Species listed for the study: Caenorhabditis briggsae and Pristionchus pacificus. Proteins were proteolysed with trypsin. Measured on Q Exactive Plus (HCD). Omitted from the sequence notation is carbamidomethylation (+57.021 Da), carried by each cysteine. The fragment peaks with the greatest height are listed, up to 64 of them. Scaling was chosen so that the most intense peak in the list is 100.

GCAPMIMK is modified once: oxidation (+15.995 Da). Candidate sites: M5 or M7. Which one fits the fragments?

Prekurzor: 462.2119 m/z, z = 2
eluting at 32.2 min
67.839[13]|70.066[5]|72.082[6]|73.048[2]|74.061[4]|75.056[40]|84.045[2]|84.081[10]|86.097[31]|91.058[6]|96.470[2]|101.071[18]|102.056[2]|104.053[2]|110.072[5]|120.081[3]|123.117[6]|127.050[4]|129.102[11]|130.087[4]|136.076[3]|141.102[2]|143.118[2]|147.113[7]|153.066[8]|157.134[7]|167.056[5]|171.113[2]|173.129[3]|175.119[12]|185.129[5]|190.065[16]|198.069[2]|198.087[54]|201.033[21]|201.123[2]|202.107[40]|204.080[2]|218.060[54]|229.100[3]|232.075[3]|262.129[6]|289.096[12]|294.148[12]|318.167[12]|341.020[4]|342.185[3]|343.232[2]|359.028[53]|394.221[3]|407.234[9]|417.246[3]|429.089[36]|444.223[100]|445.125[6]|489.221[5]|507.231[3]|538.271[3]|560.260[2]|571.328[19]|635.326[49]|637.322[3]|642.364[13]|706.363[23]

The modified site is M7, giving GCAPMIM[Oxidation]K. M7 accounts for y2 at 294.148 and y3 at 407.234, which M5 cannot do.

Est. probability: 99%
Assigned peaks:
ion	m/z
immonium P	70.066
immonium K-NH3	84.081
immonium L/I	86.097
immonium M	104.053
y1-H2O	129.102
y1-NH3	130.087
y1	147.113
a2	190.065
b2	218.060
b3	289.096
y2	294.148
y5++	318.167
internal PMI	342.185
y3-CH4SO	343.232
y3	407.234
internal PMIM[Oxidation]	489.221
y4	538.271
y5-CH4SO	571.328
y5	635.326
y6-CH4SO	642.364
y6	706.363